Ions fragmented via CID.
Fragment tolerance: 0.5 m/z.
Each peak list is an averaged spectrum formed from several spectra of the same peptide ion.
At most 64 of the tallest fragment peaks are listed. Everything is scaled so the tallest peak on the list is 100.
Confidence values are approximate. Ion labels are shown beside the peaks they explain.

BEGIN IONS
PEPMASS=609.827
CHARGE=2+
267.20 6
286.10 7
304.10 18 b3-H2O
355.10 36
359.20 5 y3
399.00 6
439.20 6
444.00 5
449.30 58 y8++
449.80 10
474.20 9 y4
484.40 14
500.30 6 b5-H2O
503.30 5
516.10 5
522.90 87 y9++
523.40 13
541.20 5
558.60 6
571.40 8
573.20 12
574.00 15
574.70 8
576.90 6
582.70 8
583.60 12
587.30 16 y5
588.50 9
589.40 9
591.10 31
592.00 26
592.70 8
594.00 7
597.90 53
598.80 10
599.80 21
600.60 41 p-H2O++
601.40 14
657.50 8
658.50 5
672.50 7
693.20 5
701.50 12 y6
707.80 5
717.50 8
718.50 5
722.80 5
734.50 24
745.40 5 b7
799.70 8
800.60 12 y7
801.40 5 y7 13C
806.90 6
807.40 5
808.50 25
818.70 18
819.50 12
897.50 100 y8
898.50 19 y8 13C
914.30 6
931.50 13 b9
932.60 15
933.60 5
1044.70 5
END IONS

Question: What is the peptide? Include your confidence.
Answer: SSFPVNLDAIR [very strong, 99%]